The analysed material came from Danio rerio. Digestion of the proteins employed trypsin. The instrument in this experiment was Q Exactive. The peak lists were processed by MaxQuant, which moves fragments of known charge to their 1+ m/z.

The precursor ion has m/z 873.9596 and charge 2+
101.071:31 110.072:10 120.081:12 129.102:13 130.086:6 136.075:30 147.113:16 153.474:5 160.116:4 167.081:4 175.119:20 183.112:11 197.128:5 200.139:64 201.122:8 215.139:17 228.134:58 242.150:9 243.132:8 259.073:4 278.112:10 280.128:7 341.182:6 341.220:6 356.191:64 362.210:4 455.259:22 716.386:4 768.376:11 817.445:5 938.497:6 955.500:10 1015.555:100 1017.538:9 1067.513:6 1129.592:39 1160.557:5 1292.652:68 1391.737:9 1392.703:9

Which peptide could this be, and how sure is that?
- NIQVYNPTTNTLNVR	0.99

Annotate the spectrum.
101.071 imm. Q, 136.075 imm. Y, 175.119 y1, 197.128 internal TL-18, 200.139 a2, 215.139 internal TL, 228.134 b2, 242.150 internal IQ, 278.112 internal YN, 341.220 internal IQV, 356.191 b3, 455.259 b4, 817.445 y7, 1015.555 y9, 1129.592 y10, 1292.652 y11, 1391.737 y12

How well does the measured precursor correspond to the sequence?
Against the calculated m/z of 873.9603, the error is -0.8 ppm.